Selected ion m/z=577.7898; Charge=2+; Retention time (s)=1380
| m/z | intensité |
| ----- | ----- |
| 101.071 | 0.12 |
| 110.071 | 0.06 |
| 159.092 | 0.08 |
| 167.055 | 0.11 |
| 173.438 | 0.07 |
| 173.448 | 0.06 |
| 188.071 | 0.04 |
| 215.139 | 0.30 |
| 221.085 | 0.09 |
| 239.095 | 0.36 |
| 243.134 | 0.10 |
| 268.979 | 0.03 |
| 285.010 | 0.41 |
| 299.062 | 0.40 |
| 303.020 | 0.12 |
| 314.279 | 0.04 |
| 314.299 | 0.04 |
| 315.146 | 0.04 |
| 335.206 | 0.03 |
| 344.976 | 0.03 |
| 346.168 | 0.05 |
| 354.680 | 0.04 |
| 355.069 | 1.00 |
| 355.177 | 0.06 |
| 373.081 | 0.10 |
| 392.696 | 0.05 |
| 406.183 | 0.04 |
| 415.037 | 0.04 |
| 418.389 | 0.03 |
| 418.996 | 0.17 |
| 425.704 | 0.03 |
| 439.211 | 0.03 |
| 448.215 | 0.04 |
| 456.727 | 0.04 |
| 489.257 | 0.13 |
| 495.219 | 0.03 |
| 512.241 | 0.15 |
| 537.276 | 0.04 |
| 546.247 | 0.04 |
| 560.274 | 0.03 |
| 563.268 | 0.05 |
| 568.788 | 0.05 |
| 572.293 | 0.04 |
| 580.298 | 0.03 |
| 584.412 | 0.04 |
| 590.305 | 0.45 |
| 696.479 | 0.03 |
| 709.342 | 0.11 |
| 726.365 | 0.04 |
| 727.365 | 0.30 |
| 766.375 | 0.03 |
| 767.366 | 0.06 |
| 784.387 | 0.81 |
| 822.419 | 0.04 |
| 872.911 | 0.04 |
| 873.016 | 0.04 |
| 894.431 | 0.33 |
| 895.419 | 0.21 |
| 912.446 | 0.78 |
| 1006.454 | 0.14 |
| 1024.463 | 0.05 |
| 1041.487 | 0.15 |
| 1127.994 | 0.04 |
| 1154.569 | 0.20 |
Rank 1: LEQGHTRQW
Chance of being right: 0.99
Molecular formula: C50H75N17O15 | Calculated mass: 1153.5629 Da | Backbone bonds with an ion: 7 of 8 | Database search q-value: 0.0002 | Measured neutral mass: 1153.565 Da | Order taken from the database: Q8-W9
Fragment annotation:
y(6)	784.387
y(7)	912.446
y(4)	590.305
y(7)-H2O	894.431
y(5)	727.365
a(2)	215.139
y(7)-NH3	895.419
precursor	1154.569
y(8)	1041.487
y(8)-H2O^2	512.241
y(3)	489.257
Imm-Q	101.071
b(2)	243.134
Imm-W	159.092
y(6)-NH3	767.366
Imm-H	110.071
y(5)-H2O^2	355.177
precursor-H2O^2	568.788
y(8)-NH3	1024.463
y(6)^2	392.696
b(7)	822.419
y(7)^2	456.727
y(7)-NH3^2	448.215
y(4)-H2O	572.293
y(2)-H2O	315.146
y(6)-H2O	766.375

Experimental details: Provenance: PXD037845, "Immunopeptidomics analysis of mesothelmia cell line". Derived from Homo sapiens. These peptides were analyzed without prior protease digestion. Data were collected on Orbitrap Fusion.